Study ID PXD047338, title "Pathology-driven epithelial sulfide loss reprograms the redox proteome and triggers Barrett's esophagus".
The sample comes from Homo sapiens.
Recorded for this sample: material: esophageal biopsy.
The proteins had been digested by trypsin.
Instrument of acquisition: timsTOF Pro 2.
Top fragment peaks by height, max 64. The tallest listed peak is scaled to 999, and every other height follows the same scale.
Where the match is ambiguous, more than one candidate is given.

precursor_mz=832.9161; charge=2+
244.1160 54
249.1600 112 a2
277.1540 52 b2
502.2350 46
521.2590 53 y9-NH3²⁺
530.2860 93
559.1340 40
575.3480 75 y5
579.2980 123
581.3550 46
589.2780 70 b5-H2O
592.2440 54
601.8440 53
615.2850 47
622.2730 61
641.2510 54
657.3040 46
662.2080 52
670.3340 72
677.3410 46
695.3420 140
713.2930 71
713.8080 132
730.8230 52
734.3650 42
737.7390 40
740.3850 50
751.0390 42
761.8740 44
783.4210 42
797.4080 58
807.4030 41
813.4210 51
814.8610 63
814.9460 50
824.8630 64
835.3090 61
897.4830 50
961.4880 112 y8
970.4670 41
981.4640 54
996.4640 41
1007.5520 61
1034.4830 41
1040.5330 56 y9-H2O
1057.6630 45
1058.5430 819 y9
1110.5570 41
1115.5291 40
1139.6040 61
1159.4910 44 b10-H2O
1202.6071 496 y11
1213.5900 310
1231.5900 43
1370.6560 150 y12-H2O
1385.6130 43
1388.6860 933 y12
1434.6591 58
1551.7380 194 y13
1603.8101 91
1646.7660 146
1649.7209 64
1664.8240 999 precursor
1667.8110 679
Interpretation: IYWGSPEEQSLLSR
Conf.: fairly high, 90%
PTMs: none | Molecular formula: C75H113N19O24 | Theoretical neutral mass: 1663.8206 Da | Precursor mass error: -1.8 ppm | Explained intensity: 52% | Bonds covered: 6 of 13 | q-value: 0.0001 | Organism: Homo sapiens | Precursor neutral mass: 1663.818 Da | Order taken from the database: G4-S5, E7-Q9, S10-R14